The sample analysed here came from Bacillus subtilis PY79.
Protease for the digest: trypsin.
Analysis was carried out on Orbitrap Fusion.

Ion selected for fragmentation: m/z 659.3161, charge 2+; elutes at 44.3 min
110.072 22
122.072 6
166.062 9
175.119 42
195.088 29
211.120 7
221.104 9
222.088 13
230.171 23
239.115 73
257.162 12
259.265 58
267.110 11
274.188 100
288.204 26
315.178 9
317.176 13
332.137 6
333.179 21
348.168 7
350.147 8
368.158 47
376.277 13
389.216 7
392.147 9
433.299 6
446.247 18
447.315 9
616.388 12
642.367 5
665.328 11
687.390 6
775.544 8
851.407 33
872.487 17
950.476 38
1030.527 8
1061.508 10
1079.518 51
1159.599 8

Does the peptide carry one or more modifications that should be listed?
No modifications to list.

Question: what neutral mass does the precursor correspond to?
1316.618 Da; that is (m/z − 1.00728) times 2.

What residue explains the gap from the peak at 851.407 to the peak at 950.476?
The observed gap, 99.069, agrees with the residue mass of valine (V), 99.068.

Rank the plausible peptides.
THEVWFEDVR (confidence 0.99)

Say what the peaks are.
immonium H 110.072
y_1 175.119
a_2 211.120
b_2-18 221.104
b_2 239.115
y_2-17 257.162
internal-HE 267.110
y_2 274.188
b_3-18 350.147
b_3 368.158
y_3 389.216
internal-FED 392.147
y_5 665.328
y_6 851.407
y_7 950.476
y_8-18 1061.508
y_8 1079.518